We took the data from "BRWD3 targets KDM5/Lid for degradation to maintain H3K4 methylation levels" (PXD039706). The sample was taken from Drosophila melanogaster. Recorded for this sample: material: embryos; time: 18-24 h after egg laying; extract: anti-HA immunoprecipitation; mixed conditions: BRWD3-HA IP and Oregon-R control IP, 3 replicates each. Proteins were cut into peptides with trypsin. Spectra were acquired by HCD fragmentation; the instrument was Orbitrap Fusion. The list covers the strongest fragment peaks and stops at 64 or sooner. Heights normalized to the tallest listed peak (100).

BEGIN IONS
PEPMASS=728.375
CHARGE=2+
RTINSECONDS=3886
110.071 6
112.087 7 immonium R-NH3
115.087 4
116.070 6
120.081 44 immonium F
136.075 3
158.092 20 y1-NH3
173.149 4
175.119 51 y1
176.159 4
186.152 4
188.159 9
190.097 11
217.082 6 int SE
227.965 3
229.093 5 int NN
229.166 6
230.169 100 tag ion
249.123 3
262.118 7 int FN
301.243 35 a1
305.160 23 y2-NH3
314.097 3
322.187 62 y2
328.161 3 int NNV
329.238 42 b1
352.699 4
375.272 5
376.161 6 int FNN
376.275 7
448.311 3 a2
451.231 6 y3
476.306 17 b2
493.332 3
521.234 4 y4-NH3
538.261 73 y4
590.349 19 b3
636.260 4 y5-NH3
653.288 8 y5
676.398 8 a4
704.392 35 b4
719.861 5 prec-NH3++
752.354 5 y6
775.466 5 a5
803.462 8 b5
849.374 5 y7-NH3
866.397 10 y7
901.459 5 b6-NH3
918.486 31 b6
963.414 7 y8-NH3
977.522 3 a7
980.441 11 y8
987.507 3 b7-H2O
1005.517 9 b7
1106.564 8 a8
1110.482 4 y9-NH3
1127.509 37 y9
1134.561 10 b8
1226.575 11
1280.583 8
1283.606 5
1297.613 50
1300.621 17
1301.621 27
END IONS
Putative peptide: (tmt)-VFNNVDSEFR - very strong
Modified residues: a TMT 6/10/11-plex tag on the N-terminus; Explained intensity: 79%; Precursor neutral mass: 1454.735 Da; Order taken from the database: none